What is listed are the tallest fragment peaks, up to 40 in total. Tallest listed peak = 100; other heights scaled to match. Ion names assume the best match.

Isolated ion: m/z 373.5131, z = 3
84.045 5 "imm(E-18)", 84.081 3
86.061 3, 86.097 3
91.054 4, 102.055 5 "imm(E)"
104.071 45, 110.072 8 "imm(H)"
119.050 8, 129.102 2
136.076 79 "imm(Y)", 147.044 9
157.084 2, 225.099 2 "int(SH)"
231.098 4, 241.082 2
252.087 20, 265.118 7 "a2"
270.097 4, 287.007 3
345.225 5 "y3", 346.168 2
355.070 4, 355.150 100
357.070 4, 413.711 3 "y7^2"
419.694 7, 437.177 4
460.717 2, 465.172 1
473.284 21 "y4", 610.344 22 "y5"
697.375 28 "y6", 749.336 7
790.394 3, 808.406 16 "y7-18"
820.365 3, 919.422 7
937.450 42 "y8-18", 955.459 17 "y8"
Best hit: YEESHQRAV
Est. probability: 0.99
Modifications: none; Precursor mass error: +2.0 ppm; Intensity explained: 50%; Backbone bonds with an ion: 6 of 8; From protein: E3 ubiquitin-protein ligase TTC3 (TTC3, P53804); Protein's organism: Homo sapiens; Measured neutral mass: 1117.517 Da; Order not fixed by the main ion series: R7-V9

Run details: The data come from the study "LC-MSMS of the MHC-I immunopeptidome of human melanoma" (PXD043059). Sample: Homo sapiens. Sample conditions: extract: MHC class I immunoprecipitated peptides. Protease digestion: not performed. MS/MS acquired on orbitrap.